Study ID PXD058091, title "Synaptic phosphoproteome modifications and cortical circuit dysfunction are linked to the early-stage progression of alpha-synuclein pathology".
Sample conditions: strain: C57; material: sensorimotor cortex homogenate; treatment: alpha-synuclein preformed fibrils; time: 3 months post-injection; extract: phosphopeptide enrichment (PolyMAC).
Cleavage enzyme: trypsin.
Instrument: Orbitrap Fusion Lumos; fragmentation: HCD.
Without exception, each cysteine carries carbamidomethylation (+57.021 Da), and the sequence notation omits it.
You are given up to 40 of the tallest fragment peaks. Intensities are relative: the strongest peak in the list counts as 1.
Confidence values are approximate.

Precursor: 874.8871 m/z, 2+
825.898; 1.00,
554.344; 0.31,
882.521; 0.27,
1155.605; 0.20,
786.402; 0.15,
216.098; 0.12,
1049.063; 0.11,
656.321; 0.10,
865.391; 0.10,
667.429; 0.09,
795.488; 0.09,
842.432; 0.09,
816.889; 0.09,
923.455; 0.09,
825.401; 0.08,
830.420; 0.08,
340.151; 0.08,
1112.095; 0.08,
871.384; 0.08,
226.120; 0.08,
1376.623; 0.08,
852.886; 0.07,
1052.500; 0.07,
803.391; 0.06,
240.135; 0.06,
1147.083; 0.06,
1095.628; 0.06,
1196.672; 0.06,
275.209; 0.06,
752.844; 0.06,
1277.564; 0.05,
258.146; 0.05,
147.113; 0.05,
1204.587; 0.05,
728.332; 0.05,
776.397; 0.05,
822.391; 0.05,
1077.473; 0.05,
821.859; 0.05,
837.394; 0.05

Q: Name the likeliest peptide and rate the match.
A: [Acetyl]-S[Phospho]LDMKEHPDAEVQK - confident, 99%

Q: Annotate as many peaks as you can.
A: y1 (147.113), y2-NH3 (258.146), b3-H3PO4 (340.151), y11++ (656.321), b6-H3PO4 (728.332), b13-H3PO4++ (752.844), y7 (786.402), parent-H3PO4++ (825.898), b7-H3PO4 (865.391), y8 (923.455), y9 (1052.500), b9-H3PO4 (1077.473), b12-H3PO4 (1376.623)

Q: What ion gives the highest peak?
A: The annotation at m/z 825.898 is parent-H3PO4++, which stands for the whole peptide after loss of phosphoric acid.

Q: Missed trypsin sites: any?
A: Cleavage was missed after K5, for a total of 1.

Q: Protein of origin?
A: Thiopurine S-methyltransferase (Tpmt, O55060), residues 2 to 15.